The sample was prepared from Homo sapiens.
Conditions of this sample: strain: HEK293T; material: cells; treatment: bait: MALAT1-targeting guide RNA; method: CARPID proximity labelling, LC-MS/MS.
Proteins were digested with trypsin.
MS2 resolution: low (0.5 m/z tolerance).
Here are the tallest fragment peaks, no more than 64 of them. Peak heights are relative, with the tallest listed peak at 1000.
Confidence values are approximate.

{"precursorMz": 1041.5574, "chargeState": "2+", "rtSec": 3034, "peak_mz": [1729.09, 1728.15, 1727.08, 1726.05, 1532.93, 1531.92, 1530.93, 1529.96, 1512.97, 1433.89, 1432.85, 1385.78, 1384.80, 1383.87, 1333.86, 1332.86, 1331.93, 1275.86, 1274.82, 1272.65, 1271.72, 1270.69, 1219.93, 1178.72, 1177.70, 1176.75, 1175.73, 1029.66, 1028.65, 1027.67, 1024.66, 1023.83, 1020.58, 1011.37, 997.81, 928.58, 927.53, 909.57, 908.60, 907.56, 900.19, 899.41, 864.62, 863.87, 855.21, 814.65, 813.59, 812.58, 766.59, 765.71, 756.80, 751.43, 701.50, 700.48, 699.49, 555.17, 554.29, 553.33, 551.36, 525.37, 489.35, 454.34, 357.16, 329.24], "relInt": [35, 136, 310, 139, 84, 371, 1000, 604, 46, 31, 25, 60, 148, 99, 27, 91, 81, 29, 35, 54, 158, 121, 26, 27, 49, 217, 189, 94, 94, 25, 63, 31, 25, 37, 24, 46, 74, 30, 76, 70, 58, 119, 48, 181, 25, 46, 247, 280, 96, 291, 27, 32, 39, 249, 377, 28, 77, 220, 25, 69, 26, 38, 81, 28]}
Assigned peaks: y4 at 489.35, y6 +PI at 699.49, y7 +I at 812.58, y8 +D at 927.53, y9 +T at 1028.65, y10 +F at 1175.73, y11 +V at 1274.82, y12 +G at 1331.93, y13 +T at 1432.85, y14 +P at 1529.96, y14^2+ at 765.71, y16 +PV at 1726.05, y16^2+ at 863.87, y17^2+ +A at 899.41, b4 at 357.16, b5 +P at 454.34, b6 +V at 553.33, b8 +PT at 751.43, b10 +GV at 907.56, b13 +FTD at 1270.69, b14 +I at 1383.87, y14-NH3 at 1512.97, a4 at 329.24, a6 at 525.37, b6 M+1 at 554.29, y8 M+1 at 928.58, y11 M+1 at 1275.86
Top candidate: PGMAPVPTGVFTDIPISNIR, very strong, 99%
Formula: C94H152N24O27S
Share of listed intensity explained: 46%
Source protein: Dihydrolipoyllysine-residue acetyltransferase component of pyruvate dehydrogenase complex, mitochondrial (DLAT, P10515)
Organism: Homo sapiens
Peptide ends: one end was not made by the enzyme
Order taken from the database: P1-M3, P15-I16, S17-R20